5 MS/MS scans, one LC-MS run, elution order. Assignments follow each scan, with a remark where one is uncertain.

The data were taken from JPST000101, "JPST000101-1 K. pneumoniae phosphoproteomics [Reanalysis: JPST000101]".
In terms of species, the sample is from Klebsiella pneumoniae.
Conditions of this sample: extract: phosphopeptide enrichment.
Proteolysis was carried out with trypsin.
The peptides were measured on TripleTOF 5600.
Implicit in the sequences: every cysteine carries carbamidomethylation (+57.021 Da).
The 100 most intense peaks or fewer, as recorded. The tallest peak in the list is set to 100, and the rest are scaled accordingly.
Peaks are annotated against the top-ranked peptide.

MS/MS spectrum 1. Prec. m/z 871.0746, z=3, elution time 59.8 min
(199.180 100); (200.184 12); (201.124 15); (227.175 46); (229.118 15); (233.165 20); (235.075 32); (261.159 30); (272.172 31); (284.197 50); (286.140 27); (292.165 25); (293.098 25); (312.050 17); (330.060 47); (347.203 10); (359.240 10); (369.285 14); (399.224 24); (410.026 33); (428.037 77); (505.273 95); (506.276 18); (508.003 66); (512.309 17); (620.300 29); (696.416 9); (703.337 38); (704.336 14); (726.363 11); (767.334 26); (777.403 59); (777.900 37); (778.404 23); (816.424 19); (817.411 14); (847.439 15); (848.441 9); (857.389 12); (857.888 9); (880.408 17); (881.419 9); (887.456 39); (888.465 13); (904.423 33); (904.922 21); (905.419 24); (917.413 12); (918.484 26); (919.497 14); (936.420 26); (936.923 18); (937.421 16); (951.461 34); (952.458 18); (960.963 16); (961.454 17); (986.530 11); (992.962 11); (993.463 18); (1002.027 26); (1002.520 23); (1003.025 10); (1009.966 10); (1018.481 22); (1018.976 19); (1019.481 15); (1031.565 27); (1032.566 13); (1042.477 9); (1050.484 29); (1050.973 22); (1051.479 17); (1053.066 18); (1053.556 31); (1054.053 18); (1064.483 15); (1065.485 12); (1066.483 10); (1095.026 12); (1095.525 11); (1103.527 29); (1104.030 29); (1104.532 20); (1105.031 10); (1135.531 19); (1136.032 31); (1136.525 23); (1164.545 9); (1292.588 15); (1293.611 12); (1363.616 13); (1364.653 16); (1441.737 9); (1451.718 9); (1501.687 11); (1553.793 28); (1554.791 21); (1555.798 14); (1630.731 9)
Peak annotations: 917.413: y8; 1064.483: y9 +F; 1292.588: y11 +EV; 1363.616: y12 +A; 235.075: b2 +SM(ox); 936.420: y16-H2O++; 936.923: y16-H2O++ isotope; 937.421: y16-H2O++ 2nd isotope; 1065.485: y9 isotope; 1066.483: y9 2nd isotope
First choice: SM(ox)IGENAFLEHAEVFGNYYGTSR at M+3
Certainty: tentative, 60%
Not ruled out: something else (tentative, 40%)
Observed mass: 2610.202 Da (M+3 peak)

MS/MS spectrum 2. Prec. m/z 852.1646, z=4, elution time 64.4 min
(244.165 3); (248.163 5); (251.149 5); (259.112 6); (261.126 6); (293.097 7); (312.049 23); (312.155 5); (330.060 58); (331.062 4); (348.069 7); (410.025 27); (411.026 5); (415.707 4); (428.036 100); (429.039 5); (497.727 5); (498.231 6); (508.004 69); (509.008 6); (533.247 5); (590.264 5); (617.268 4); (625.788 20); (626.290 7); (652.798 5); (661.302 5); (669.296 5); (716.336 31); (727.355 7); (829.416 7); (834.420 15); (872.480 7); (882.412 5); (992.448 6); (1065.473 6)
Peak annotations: 248.163: y2 +TK; 497.727: b8++; 1065.473: b9 +A; 533.247: b9++; 590.264: b10++ +N; 625.788: b11++ +A; 661.302: b12++ +A; 882.412: b16++; 872.480: y8-H3PO4; 617.268: b11-NH3++; 652.798: b12-NH3++; 498.231: b8++ isotope; 626.290: b11++ isotope
First choice: HHQTYVNNANAALESLPEFANLS(ph)AEELITK at M+1
Certainty: tentative, 60%
Not ruled out: HHQTYVNNANAALESLPEFANLSAEELIT(ph)K at M+1 (speculative, 15%); something else (speculative, 25%)
The site of the modification is ambiguous.
Observed mass: 3404.629 Da (M+1 peak)

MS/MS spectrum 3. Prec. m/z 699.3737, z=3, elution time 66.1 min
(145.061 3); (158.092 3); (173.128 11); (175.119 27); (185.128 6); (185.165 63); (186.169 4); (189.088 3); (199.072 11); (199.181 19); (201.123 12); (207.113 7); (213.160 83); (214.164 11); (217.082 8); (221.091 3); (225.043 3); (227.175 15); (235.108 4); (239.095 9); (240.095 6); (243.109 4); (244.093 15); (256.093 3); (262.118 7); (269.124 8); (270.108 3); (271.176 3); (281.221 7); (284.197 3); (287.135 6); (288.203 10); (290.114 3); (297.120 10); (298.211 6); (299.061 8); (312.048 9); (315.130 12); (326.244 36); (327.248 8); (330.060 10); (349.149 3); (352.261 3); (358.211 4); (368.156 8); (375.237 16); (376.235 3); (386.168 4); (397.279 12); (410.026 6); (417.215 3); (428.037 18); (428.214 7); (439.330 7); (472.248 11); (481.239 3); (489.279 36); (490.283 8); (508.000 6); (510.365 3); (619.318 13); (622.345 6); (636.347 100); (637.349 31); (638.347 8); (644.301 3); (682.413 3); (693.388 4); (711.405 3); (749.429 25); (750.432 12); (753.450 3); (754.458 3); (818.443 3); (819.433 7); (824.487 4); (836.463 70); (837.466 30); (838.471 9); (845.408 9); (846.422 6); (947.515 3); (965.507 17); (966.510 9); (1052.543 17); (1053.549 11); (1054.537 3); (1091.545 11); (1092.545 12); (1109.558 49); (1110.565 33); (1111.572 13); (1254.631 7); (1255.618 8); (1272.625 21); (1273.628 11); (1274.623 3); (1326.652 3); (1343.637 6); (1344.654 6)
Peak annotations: 175.119: y1 +R; 288.203: y2 +L; 375.237: y3 +S; 489.279: y4 +N; 636.347: y5 +F; 749.429: y6 +L; 836.463: y7 +S; 965.507: y8 +E; 1052.543: y9 +S; 1109.558: y10 +G; 1272.625: y11 +Y; 213.160: b2 +IV; 326.244: b3 +I; 439.330: b4 +I; 510.365: b5 +A; 682.413: b7 +N(deam)G; 753.450: b8 +A; 824.487: b9 +A; 158.092: y1-NH3; 271.176: y2-NH3; 358.211: y3-NH3; 472.248: y4-NH3; 619.318: y5-NH3; 819.433: y7-NH3; 1091.545: y10-H2O; 185.165: a2; 145.061: internal GS; 173.128: internal SL-CO; 185.128: internal IA; 189.088: internal SE-CO; 199.072: internal SE-H2O; 199.181: internal II-CO; 201.123: internal SL; 207.113: internal AY-CO; 217.082: internal SE; 221.091: internal YG; 227.175: internal II; 235.108: internal AY; 244.093: internal AN(deam)G; 262.118: internal FN; 298.211: internal IIA; 315.130: internal AN(deam)GA; 349.149: internal FNS; 397.279: internal VIIA; 186.169: a2 isotope; 214.164: b2 isotope; 327.248: b3 isotope; 490.283: y4 isotope; 637.349: y5 isotope; 638.347: y5 2nd isotope; 750.432: y6 isotope; 754.458: b8 isotope; 837.466: y7 isotope; 838.471: y7 2nd isotope; 966.510: y8 isotope; 1053.549: y9 isotope; 1092.545: y10-H2O isotope; 1110.565: y10 isotope; 1111.572: y10 2nd isotope; 1273.628: y11 isotope; 1274.623: y11 2nd isotope
First choice: IVIIAN(deam)GAAYGSESLFNSLR
Certainty: firm, 98%
Precursor error: +2.0 ppm
Share of listed intensity explained: 82%
Observed mass: 2095.099 Da
Stretches of unproven order: I1-V2, N6-G7

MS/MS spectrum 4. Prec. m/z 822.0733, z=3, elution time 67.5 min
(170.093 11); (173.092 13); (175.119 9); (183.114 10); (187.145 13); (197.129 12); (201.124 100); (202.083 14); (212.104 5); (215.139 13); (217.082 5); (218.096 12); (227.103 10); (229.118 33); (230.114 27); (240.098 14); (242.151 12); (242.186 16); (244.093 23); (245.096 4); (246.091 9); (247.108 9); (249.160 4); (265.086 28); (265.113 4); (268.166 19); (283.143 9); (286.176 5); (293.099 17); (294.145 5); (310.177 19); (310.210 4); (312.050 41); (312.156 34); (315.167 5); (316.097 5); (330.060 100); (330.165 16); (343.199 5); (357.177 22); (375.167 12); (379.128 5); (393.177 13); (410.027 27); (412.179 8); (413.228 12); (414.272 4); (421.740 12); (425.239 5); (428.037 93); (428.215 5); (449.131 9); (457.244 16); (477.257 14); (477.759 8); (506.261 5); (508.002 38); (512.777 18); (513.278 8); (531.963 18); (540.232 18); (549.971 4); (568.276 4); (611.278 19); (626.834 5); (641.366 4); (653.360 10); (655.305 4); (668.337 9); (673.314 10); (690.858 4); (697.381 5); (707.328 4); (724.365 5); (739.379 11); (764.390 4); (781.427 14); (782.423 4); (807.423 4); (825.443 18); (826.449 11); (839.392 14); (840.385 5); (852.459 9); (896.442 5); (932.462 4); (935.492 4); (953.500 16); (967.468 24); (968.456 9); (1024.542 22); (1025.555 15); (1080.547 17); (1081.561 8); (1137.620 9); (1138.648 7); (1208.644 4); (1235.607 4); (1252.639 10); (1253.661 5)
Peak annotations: 265.086: y2 +MD; 379.128: y3 +N; 173.092: b2 +AT; 286.176: b3 +L; 414.272: b4 +K; 697.381: b7 +PEG; 825.443: b8 +Q; 413.228: b8++; 953.500: b9 +Q; 477.257: b9++; 1024.542: b10 +A; 512.777: b10++; 1137.620: b11 +L; 1252.639: b12 +D; 626.834: b12++; 690.858: b13++ +Q; 449.131: y4-NH3; 268.166: b3-H2O; 807.423: b8-H2O; 935.492: b9-H2O; 1235.607: b12-NH3; 477.759: b9++ isotope; 513.278: b10++ isotope; 826.449: b8 isotope
First choice: ATLKPEGQQALDQLYTQLSNMD
Certainty: firm, 99%
Precursor error: +1.2 ppm
Share of listed intensity explained: 18%
Observed mass: 2463.198 Da
Specificity: one end was not made by the enzyme
Stretches of unproven order: A1-T2, P5-G7, L14-S19, M21-D22

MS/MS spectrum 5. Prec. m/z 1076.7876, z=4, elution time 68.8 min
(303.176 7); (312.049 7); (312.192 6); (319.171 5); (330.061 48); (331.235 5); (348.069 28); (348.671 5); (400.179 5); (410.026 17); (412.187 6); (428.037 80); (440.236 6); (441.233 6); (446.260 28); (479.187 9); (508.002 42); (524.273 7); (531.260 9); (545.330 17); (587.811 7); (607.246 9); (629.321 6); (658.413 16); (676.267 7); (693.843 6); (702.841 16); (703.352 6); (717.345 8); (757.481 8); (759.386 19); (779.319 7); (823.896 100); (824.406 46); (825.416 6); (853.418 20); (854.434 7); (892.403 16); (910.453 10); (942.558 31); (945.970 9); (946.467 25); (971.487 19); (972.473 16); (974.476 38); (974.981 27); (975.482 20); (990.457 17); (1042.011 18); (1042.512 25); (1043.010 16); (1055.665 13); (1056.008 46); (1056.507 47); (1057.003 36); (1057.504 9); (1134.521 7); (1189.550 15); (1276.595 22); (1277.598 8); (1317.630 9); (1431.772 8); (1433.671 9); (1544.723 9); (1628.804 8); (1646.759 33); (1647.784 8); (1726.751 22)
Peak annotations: 331.235: y3 +AIK; 446.260: y4 +D; 545.330: y5 +V; 658.413: y6 +L; 757.481: y7 +V; 942.558: y9 +GQ; 853.418: b7; 990.457: b8 +H; 531.260: b9++ +A; 587.811: b10++ +L; 702.841: b12++ +TE; 759.386: b13++ +L; 910.453: b16++ +STN; 945.970: b17++ +A; 974.476: b18++ +G; 1056.008: b19++ +Y; 717.345: y14-H2O++; 972.473: b8-H2O; 629.321: b11-H2O++; 693.843: b12-H2O++; 1317.630: b24-H2O++; 825.416: a7; 312.192: internal PIT; 441.233: internal PITE; 946.467: b17++ isotope; 974.981: b18++ isotope; 975.482: b18++ 2nd isotope; 1056.507: b19++ isotope; 1057.003: b19++ 2nd isotope; 1057.504: b19++ 3rd isotope
First choice: RISEETHHALTELSTNAGYPITETLSGS(ph)GDLGQVLVDAIK at M+1
Certainty: speculative, 25%
Not ruled out: RISEETHHALTELSTNAGYPITETLS(ph)GSGDLGQVLVDAIK at M+1 (speculative, 25%); RISEETHHALTELSTNAGYPITET(ph)LSGSGDLGQVLVDAIK at M+1 (speculative, 15%); RISEETHHALTELSTNAGYPIT(ph)ETLSGSGDLGQVLVDAIK at M+1 (speculative, 15%); something else (speculative, 20%)
The site of the modification is ambiguous.
Observed mass: 4303.121 Da (M+1 peak)